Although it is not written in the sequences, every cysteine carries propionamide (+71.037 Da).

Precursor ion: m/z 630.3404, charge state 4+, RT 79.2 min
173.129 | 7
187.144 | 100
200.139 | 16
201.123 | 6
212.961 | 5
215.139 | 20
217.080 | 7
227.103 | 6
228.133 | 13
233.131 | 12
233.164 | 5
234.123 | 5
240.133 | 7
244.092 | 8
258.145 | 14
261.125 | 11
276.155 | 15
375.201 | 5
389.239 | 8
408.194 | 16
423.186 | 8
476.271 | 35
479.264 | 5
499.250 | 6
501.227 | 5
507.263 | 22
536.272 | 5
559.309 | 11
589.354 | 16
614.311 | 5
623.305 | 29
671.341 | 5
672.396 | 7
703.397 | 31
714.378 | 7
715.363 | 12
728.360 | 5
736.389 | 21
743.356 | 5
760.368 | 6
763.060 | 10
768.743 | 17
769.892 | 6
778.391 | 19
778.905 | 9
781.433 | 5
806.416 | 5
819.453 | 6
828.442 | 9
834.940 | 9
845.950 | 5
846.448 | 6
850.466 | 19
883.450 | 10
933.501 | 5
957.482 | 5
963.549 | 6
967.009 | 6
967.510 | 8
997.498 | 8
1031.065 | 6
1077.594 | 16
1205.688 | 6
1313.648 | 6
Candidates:
* TLNEKEIEENLKNIFNISLEK (prob. 0.99)
Modifications: none; Precursor neutral mass: 2517.332 Da; Residues whose order the peaks leave open: T1-L2, N3-E4, E9-L11, E20-K21
Annotated peaks: y2 = 276.155 | y3 = 389.239 | y4 = 476.271 | y5 = 589.354 | y6 = 703.397 | y7 = 850.466 | y8 = 963.549 | y9 = 1077.594 | y10 = 1205.688 | y13 2+ = 781.433 | y14 2+ = 845.950 | y16 2+ = 967.009 | y17 2+ = 1031.065 | y19 3+ = 768.743 | b2 = 215.139 | b6 = 715.363 | b7 = 828.442 | b8 = 957.482 | b11 = 1313.648 | b13 2+ = 778.391 | b14 2+ = 834.940 | y2-H2O = 258.145 | b13-NH3 2+ = 769.892 | a2 = 187.144 | int IS-CO = 173.129 | int LN-CO = 200.139 | int IS = 201.123 | int LN = 228.133 | int NE = 244.092 | int NIF = 375.201 | int NEKE = 501.227 | y14 2+ 13C = 846.448 | y16 2+ 13C = 967.510
Probable co-eluting peptide: M(ox)IFVPSSLNFLSLM(ox)EK [z=3] - b2 = 261.125 | b3 = 408.194 | b4 = 507.263 | y4 = 536.272 | y5 = 623.305 | y6 = 736.389 | y8 = 997.498

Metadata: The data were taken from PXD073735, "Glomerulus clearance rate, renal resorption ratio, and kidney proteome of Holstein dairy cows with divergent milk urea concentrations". Derived from Bos taurus. Recorded for this sample: strain: German Holstein; material: kidney cortex and medulla; medium: total mixed ration, 15% crude protein. Protease used: trypsin. Instrument: Q Exactive HF.